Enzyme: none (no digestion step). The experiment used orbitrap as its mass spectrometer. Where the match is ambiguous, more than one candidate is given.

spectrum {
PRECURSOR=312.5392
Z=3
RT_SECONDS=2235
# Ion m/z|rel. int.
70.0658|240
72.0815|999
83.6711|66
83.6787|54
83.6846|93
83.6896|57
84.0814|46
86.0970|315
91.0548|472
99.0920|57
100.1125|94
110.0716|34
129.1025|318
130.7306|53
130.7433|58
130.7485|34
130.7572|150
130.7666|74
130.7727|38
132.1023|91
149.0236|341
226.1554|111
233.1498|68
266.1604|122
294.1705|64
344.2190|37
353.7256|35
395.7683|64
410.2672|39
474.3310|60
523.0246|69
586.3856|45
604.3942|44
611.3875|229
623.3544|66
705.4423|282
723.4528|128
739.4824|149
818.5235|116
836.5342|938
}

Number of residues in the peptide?
Number of residues: 8.

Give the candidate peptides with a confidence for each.
VPKHKLTL
Estimated probability: 0.99

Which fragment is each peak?
70.07	immonium P
72.08	immonium V
84.08	immonium K-NH3
86.10	immonium L/I
110.07	immonium H
132.10	y1
226.16	internal PK
233.15	y2
266.16	internal KH
474.33	y4
604.39	internal PKHKL
611.39	y5
705.44	internal PKHKLT
739.48	y6
818.52	y7-H2O
836.53	y7

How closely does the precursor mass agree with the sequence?
The calculated m/z comes out at 312.5394, for an error of -0.7 ppm.